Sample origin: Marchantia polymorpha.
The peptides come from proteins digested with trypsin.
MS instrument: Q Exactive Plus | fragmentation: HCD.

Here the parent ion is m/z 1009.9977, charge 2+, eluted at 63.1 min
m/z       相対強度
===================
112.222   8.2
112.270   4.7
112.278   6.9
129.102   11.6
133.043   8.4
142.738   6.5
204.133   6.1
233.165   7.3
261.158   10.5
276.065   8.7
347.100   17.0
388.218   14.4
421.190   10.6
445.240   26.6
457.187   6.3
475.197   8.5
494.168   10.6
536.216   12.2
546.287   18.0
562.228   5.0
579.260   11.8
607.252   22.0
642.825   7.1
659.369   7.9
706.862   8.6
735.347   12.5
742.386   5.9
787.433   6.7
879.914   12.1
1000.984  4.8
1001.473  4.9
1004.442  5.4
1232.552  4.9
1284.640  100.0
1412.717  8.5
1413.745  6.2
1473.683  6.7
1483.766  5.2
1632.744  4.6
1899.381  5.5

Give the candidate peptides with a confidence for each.
FLC(cam)DAKPGDEVQITGPSGK
How sure: very strong

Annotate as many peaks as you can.
y1-H2O (129.102), Imm-C(cam) (133.043), y2 (204.133), a2 (233.165), b2 (261.158), internal-C(cam)D (276.065), internal-C(cam)DA (347.100), y4 (388.218), b3 (421.190), y5 (445.240), internal-C(cam)DAK (475.197), b4 (536.216), y6 (546.287), a5 (579.260), b5 (607.252), y13(2+) (642.825), y7 (659.369), y14(2+) (706.862), b6 (735.347), y15(2+) (742.386), y8 (787.433), y17(2+) (879.914), p-H2O(2+) (1000.984), p-NH3(2+) (1001.473), b9 (1004.442), b11 (1232.552), y13 (1284.640), y14 (1412.717), b13 (1473.683), y15 (1483.766)

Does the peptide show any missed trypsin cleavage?
Zero missed sites.

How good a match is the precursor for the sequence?
The m/z should be 1009.9962 in theory, so the error is +1.5 ppm.

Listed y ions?
y2, y4, y5, y6, y7, y8, y13, y14, y15 and y17.

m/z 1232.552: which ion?
The signal at m/z 1232.552 is annotated b11: the first 11 residues (FLCDAKPGDEV), charge 1+.